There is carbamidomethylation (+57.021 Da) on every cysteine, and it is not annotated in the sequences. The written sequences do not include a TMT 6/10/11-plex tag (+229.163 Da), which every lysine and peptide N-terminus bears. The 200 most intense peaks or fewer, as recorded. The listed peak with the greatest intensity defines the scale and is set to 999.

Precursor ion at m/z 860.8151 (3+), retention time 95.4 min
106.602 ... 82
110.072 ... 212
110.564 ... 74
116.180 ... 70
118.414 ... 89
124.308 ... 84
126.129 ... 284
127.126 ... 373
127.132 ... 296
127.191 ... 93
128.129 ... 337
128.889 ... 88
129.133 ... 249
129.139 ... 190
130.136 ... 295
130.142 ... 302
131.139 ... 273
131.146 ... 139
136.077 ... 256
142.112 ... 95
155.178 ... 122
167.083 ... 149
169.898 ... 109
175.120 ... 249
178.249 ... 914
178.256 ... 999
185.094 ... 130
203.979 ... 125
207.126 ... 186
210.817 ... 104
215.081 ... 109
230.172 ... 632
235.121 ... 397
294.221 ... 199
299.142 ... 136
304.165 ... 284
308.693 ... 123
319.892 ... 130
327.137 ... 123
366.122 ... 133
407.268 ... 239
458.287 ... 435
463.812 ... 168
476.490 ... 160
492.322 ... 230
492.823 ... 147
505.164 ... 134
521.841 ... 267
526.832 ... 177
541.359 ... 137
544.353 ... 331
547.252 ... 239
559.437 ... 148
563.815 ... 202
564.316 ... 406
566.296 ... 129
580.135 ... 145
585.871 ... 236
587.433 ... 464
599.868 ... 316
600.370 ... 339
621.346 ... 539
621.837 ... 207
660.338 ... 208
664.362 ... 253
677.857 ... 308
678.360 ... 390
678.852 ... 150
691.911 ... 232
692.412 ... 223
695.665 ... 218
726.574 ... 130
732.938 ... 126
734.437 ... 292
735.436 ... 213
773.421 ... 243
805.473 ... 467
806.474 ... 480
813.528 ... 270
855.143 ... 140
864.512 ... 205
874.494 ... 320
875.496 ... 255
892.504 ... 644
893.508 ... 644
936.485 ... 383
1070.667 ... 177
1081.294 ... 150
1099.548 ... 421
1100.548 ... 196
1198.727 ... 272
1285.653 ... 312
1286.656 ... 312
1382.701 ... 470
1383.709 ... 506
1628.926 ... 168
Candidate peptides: {"KPELGSQPSVYYLIGGEER": "high"}
Modified residues: only the fixed ones; Formula: C111[13C]8H188N26[15N]2O35; Calculated mass: 2579.4001 Da; Precursor mass error: +9.1 ppm; Share of listed intensity explained: 46%; Bond coverage: 15 of 18; Source protein: 4Fe-4S ferredoxin iron-sulfur binding domain protein (Dhaf_0259, B8G0Q8); Protein positions: 245-263; Species: Desulfitobacterium hafniense; Residues the ladder does not order: P2-E3, G15-E17
Identified fragments:
| m/z | ion |
|---|---|
| 175.120 | y1 +R |
| 304.165 | y2 +E |
| 547.252 | y5 +GGE |
| 660.338 | y6 +I |
| 773.421 | y7 +L |
| 936.485 | y8 +Y |
| 1099.548 | y9 +Y |
| 1285.653 | y11 +SV |
| 1382.701 | y12 +P |
| 587.433 | b1 +K |
| 294.221 | b1(2+) |
| 813.528 | b3 +PE |
| 407.268 | b3(2+) |
| 463.812 | b4(2+) +L |
| 492.322 | b5(2+) +G |
| 1070.667 | b6 +S |
| 1198.727 | b7 +Q |
| 599.868 | b7(2+) |
| 691.911 | b9(2+) +PS |
| 526.832 | b6-H2O(2+) |
| 732.938 | b10-NH3(2+) |
| 559.437 | a1 |
| 855.143 | parent-NH3(3+) |
| 136.077 | Y immonium |
| 230.172 | intact tag |
| 126.129 | tag reporter |
| 127.126 | tag reporter |
| 127.132 | tag reporter |
| 128.129 | tag reporter |
| 129.133 | tag reporter |
| 129.139 | tag reporter |
| 130.136 | tag reporter |
| 130.142 | tag reporter |
| 131.139 | tag reporter |
| 131.146 | tag reporter |
| 492.823 | b5(2+) 13C |
| 600.370 | b7(2+) 13C |
| 692.412 | b9(2+) 13C |
| 1100.548 | y9 13C |
| 1286.656 | y11 13C |
| 1383.709 | y12 13C |

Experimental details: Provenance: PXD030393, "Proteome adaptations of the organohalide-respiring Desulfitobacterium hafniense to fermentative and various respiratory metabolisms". Species of origin: Desulfitobacterium hafniense DCB-2. Digestion protease: trypsin. The instrument in this experiment was Orbitrap Fusion Lumos; ions were fragmented by HCD.